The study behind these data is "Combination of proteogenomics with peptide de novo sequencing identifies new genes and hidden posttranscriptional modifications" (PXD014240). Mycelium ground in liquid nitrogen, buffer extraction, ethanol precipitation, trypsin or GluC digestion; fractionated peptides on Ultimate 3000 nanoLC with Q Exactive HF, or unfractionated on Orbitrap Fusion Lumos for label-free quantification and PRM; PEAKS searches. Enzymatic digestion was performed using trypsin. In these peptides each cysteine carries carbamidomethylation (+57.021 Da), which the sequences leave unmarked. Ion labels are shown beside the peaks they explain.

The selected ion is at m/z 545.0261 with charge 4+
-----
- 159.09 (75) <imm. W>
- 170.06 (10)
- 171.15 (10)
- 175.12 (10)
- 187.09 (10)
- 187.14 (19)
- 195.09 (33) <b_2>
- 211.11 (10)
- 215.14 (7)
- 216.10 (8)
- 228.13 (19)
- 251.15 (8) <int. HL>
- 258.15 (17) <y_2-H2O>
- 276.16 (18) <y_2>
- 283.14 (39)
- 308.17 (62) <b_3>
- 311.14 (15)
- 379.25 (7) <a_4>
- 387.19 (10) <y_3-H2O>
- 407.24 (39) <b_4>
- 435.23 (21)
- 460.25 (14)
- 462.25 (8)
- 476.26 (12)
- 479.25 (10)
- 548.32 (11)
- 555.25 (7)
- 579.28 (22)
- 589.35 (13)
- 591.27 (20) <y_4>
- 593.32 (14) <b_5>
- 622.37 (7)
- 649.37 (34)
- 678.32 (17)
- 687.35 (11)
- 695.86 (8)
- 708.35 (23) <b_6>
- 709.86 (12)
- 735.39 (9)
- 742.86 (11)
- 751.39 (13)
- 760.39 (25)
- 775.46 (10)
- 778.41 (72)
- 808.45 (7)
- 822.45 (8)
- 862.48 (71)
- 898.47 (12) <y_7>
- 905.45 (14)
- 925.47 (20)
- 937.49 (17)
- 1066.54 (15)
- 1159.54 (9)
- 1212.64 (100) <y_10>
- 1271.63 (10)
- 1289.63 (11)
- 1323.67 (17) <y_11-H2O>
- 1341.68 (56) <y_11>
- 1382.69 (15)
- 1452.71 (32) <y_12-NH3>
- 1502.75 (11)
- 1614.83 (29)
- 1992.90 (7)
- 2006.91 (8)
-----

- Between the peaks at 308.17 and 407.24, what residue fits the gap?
  A gap of 99.07 fits valine (V), residue mass 99.07.

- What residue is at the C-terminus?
  K = lysine.

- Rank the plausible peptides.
  GHLVWDQEGTRPPIWEEK (0.99)

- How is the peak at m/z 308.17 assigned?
  The peak at m/z 308.17 is the ion b_3, which here means the first 3 residues (GHL), charge 1+.